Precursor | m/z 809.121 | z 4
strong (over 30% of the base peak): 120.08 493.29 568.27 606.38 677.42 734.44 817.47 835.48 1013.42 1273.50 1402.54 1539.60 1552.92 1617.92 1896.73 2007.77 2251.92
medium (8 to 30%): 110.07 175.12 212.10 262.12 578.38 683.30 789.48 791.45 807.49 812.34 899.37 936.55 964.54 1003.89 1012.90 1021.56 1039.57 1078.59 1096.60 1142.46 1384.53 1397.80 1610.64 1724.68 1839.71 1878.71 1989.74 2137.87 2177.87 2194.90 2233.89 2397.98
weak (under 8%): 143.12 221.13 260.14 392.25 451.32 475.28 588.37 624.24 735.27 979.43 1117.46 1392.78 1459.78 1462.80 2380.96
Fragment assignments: 175.12 y1 | 568.27 y4 | 683.30 y5 | 812.34 y6 | 899.37 y7 | 1013.42 y8 | 1142.46 y9 | 1273.50 y10 | 1402.54 y11 | 1539.60 y12 | 1610.64 y13 | 1724.68 y14 | 1839.71 y15 | 1896.73 y16 | 1012.90 y17 2+ | 2137.87 y18 | 2194.90 y19 | 2251.92 y20 | 392.25 b1 | 493.29 b2 | 606.38 b3 | 677.42 b4 | 734.44 b5 | 835.48 b6 | 1039.57 b8 | 1096.60 b9 | 1384.53 y11-H2O | 1878.71 y16-H2O | 2007.77 y17-NH3 | 1003.89 y17-H2O 2+ | 2177.87 y19-NH3 | 2233.89 y20-H2O | 1117.46 y20-H2O 2+ | 2380.96 y21-H2O | 475.28 b2-H2O | 588.37 b3-H2O | 817.47 b6-H2O | 964.54 b7-H2O | 1021.56 b8-H2O | 1078.59 b9-H2O | 578.38 a3 | 807.49 a6 | 262.12 internal FGG | 110.07 H immonium | 120.08 F immonium
Shortlist:
- (+304.21)-STLAGTFGGLQGDNAHEMENSEDTYER - 0.99
Molecular formula: C128[13C]7H206N36[15N]2O52S; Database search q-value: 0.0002; Source protein: GTP-binding protein REM 2 (Rem2, Q9WTY2); Protein's organism: Rattus norvegicus; Order not shown by the fragments: T24-E26

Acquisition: Organism of origin: Rattus norvegicus. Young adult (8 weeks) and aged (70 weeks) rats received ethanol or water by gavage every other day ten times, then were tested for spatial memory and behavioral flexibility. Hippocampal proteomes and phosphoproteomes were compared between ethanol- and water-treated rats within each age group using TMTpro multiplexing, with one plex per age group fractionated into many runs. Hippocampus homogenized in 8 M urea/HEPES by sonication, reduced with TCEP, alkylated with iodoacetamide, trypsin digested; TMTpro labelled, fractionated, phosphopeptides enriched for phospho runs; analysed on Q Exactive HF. Experimental condition: material: hippocampus; time: young adult (8 weeks old at start); tmt mix: ethanol gavage and water gavage rats; fraction: 17. Cleaved with trypsin. Acquisition was done on Q Exactive HF.